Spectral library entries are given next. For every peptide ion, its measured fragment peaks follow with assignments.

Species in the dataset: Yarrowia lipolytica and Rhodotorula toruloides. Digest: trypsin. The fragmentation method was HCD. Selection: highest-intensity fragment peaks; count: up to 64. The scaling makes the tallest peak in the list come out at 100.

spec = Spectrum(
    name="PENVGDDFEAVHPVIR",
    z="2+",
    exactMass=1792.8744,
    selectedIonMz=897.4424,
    ions={
    121.084: 5,
    129.101: 5,
    143.437: 5,
    162.605: 5,
    169.097: 6,
    175.117: (15, "y1"),
    178.307: 11,
    178.327: 31,
    199.105: (12, "a2"),
    224.407: 7,
    227.099: (18, "b2"),
    256.127: 6,
    341.141: (53, "b3"),
    375.980: 6,
    412.214: (24, "a4"),
    419.191: 15,
    440.207: (20, "b4"),
    479.243: 46,
    484.318: (88, "y4"),
    612.254: (18, "b6"),
    621.373: (59, "y5"),
    638.348: 9,
    712.851: 7,
    713.357: 22,
    720.438: (18, "y6"),
    727.278: (15, "b7"),
    734.925: 7,
    784.382: (36, "y14 2+"),
    791.475: (33, "y7"),
    817.026: 8,
    833.438: 7,
    848.907: (8, "y15 2+"),
    879.408: 25,
    888.422: (28, "parent-H2O 2+"),
    920.512: (21, "y8"),
    945.201: 8,
    1067.574: (37, "y9"),
    1173.497: (13, "b11"),
    1182.600: (42, "y10"),
    1280.549: 8,
    1282.551: (8, "a12"),
    1297.624: (26, "y11"),
    1297.978: 7,
    1310.538: (49, "b12"),
    1354.644: (100, "y12"),
    1355.669: 13,
    1453.705: (19, "y13"),
    1454.998: 7,
    1567.759: (15, "y14")
}
)
Posterior probability: 99%

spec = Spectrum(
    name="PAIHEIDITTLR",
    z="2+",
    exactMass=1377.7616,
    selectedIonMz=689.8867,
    ions={
    110.070: (16, "imm H"),
    110.767: 2,
    120.079: 5,
    127.598: 2,
    129.101: 2,
    136.075: 4,
    141.101: (10, "a2"),
    147.111: 3,
    167.081: 3,
    169.095: (34, "b2"),
    172.464: 2,
    175.117: (9, "y1"),
    178.312: 4,
    178.327: 6,
    185.091: 3,
    185.164: 3,
    197.126: 3,
    221.089: 3,
    223.152: 5,
    229.153: 19,
    233.162: 3,
    251.149: (15, "int. IH"),
    252.902: 3,
    267.107: (10, "int. HE"),
    282.179: (18, "b3"),
    350.182: 5,
    380.191: (7, "int. IHE"),
    391.242: (9, "a4"),
    419.237: (22, "b4"),
    439.290: 19,
    461.286: 8,
    490.299: (8, "y4"),
    520.288: (4, "a5"),
    530.702: 3,
    548.281: (22, "b5"),
    549.300: (100, "y9 2+"),
    603.382: (22, "y5"),
    605.842: (40, "y10 2+"),
    641.361: (20, "y11 2+"),
    661.369: (11, "b6"),
    669.290: 3,
    680.880: (20, "parent-H2O 2+"),
    681.351: 3,
    712.294: 3,
    718.409: (28, "y6"),
    776.392: (13, "b7"),
    787.470: 4,
    831.494: (52, "y7"),
    859.496: 3,
    889.482: (4, "b8"),
    942.535: (4, "y8-H2O"),
    952.420: 6,
    960.536: (82, "y8"),
    1081.458: 6,
    1097.596: (72, "y9"),
    1194.522: 7,
    1210.674: (9, "y10"),
    1281.573: 13
}
)
Posterior probability: 99%

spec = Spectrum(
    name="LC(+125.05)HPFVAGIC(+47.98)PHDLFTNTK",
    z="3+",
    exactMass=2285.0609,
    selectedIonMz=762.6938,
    ions={
    110.071: (4, "imm H"),
    120.080: (2, "imm F"),
    130.086: (1, "y1-NH3"),
    136.075: 2,
    147.112: (1, "y1"),
    166.060: 1,
    178.312: 1,
    201.122: 1,
    207.124: (1, "int. HP-CO"),
    235.118: (7, "int. HP"),
    248.159: (2, "y2"),
    276.133: 3,
    320.170: 2,
    344.195: (1, "y3-H2O"),
    350.146: (2, "int. PHD"),
    362.205: (2, "y3"),
    405.174: 1,
    463.248: (6, "y4"),
    471.224: 2,
    479.207: (7, "b3"),
    488.248: (9, "y8 2+"),
    493.240: 6,
    502.304: 1,
    527.769: (6, "y9-H2O 2+"),
    536.275: 1,
    536.774: (100, "y9 2+"),
    542.293: 1,
    585.340: (3, "int. PFVAGI"),
    603.760: (1, "y10-NH3 2+"),
    610.316: (6, "y5"),
    612.271: (13, "y10 2+"),
    628.383: 1,
    631.343: 2,
    648.980: (2, "y17 3+"),
    697.322: (3, "y12 2+"),
    723.401: (3, "y6"),
    723.832: (1, "y13-H2O 2+"),
    724.321: (1, "y13-NH3 2+"),
    732.842: (7, "y13 2+"),
    756.694: (2, "parent-H2O 3+"),
    765.443: 1,
    782.356: 2,
    794.402: (2, "a6"),
    822.394: (10, "b6"),
    825.394: 1,
    838.429: (10, "y7"),
    893.432: (7, "b7"),
    894.449: 1,
    904.437: (7, "y16 2+"),
    936.467: 3,
    950.452: (7, "b8"),
    972.960: (1, "y17 2+"),
    975.481: (2, "y8"),
    1035.539: (4, "a9"),
    1063.536: (21, "b9"),
    1072.544: (5, "y9"),
    1106.577: 14,
    1132.558: 10,
    1186.539: (1, "a10"),
    1214.532: (5, "b10"),
    1223.536: (3, "y10")
}
)
Posterior probability: 90%